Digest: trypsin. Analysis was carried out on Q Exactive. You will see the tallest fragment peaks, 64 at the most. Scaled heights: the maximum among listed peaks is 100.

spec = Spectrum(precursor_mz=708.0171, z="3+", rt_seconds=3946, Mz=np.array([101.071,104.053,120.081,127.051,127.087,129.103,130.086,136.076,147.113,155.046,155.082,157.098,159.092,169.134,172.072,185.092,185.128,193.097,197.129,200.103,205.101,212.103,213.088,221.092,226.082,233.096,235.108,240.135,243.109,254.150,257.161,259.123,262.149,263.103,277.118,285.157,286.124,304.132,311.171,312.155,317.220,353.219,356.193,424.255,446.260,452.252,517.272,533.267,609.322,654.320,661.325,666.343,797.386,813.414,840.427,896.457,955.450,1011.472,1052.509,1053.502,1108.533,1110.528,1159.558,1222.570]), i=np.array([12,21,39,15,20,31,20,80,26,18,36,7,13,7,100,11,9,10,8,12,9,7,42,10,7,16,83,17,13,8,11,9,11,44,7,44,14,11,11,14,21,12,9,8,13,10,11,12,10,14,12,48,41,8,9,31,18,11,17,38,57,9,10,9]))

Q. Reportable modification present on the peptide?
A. No reportable modification.

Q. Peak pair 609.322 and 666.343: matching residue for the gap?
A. The gap amounts to 57.021; the matching residue is glycine (G) at residue mass 57.021.

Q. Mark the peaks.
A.
172.072,b2
136.076,immonium Y
1108.533,y10
666.343,y6
285.157,b3
213.088,internal PD
797.386,y7
896.457,y8
129.103,y1-H2O
147.113,y1
317.220,y3
104.053,immonium M
130.086,y1-NH3
155.046,b2-NH3
233.096,internal TM
312.155,internal PDV
286.124,internal ATM-H2O
243.109,internal QN
446.260,y4
200.103,internal AQ
101.071,immonium Q
257.161,a3
304.132,internal ATM
1011.472,y9
185.092,internal PD-CO
193.097,internal GY-CO
452.252,b5-NH3
609.322,y5
221.092,internal GY
205.101,internal TM-CO
1222.570,y11
185.128,internal LA
212.103,internal NP

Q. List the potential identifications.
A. GNLLATMAQNPDVMGYEGIK
Certainty: high
Other possibilities: n/a

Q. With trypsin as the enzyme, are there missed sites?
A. None present.